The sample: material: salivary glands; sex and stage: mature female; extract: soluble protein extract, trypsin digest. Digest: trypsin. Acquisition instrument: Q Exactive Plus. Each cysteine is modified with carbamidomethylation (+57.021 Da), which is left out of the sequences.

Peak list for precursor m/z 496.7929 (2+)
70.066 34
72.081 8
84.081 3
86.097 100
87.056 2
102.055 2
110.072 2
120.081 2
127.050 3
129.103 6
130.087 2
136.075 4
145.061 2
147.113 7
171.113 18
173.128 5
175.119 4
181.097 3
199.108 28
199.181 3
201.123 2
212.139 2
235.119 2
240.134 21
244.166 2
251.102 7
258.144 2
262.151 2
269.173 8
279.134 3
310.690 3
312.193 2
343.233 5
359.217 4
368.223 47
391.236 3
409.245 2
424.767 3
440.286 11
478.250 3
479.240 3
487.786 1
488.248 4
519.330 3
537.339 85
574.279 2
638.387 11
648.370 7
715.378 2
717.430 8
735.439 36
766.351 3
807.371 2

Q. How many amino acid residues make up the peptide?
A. Peptide length = 10 residues.

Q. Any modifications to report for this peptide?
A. No modification to report.

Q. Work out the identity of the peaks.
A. 147.11 is y1, 343.23 is y3, 440.29 is y4, 537.34 is y5, 269.17 is y5(2+), 638.39 is y6, 735.44 is y7, 368.22 is y7(2+), 424.77 is y8(2+), 145.06 is b2, 258.14 is b3, 129.10 is y1-H2O, 130.09 is y1-NH3, 310.69 is y6-H2O(2+), 717.43 is y7-H2O, 359.22 is y7-H2O(2+), 127.05 is b2-H2O, 240.13 is b3-H2O, 487.79 is prec-H2O(2+), 171.11 is internal PT-CO, 173.13 is internal SL-CO, 181.10 is internal PT-H2O, 199.11 is internal PT, 201.12 is internal SL, 312.19 is internal LPT, 391.24 is internal PPPV, 409.25 is internal LPTP, 70.07 is immonium P, 72.08 is immonium V, 84.08 is immonium K-NH3, 86.10 is immonium L/I

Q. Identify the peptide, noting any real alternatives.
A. GSLPTPPPVK (prob. 99%)

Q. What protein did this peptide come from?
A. Uncharacterized protein (NEZAVI_LOCUS5356, A0A9P0EGU0), residues 73 to 82.

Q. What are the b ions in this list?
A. b2 and b3.

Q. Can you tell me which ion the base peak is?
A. The peak at m/z 86.097 is the ion immonium L/I, which here means the immonium ion of leucine or isoleucine.